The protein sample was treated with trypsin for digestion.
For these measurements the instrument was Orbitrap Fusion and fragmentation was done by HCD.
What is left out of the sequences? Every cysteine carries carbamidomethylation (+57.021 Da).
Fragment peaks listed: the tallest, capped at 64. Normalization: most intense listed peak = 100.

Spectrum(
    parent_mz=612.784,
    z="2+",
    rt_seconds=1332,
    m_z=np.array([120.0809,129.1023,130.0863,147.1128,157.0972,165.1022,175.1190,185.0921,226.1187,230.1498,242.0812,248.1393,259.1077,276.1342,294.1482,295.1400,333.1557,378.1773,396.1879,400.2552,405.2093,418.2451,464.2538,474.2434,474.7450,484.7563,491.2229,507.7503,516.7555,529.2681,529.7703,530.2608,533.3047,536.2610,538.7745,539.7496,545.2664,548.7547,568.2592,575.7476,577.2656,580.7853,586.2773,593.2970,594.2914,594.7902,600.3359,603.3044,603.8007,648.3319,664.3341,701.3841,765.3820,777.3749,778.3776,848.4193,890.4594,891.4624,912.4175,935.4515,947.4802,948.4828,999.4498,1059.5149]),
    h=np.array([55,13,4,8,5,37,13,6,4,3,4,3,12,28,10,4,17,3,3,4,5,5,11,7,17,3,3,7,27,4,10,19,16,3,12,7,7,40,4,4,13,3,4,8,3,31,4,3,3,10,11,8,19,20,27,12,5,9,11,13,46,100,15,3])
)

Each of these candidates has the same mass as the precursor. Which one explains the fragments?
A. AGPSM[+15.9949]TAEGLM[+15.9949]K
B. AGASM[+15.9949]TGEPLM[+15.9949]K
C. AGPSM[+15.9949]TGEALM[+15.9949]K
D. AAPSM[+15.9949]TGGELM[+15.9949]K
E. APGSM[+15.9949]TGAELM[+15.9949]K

A, namely AGPSM[+15.9949]TAEGLM[+15.9949]K. Count of matched b and y ions: 11 for A, 4 for B, 9 for C, 4 for D and 8 for E.

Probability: 0.99
Peak identities:
147.1128 → y1
294.1482 → y2
464.2538 → y4
593.2970 → y5
664.3341 → y6
765.3820 → y7
912.4175 → y8
999.4498 → y9
548.7547 → y10++
577.2656 → y11++
226.1187 → b3
129.1023 → y1-H2O
130.0863 → y1-NH3
230.1498 → y2-CH4SO
400.2552 → y4-CH4SO
600.3359 → y6-CH4SO
701.3841 → y7-CH4SO
848.4193 → y8-CH4SO
935.4515 → y9-CH4SO
491.2229 → y9-H2O++
516.7555 → y10-CH4SO++
539.7496 → y10-H2O++
545.2664 → y11-CH4SO++
568.2592 → y11-H2O++
295.1400 → b4-H2O
396.1879 → b5-CH4SO
580.7853 → precursor-CH4SO++
Probable second peptide in the scan: FQGIEDKTER, 2+, precursor 611.81. Ions: y1 175.1190, b2 276.1342, b3 333.1557, y3 405.2093, y4 533.3047, y5 648.3319, y6 777.3749, y7 890.4594, y8 947.4802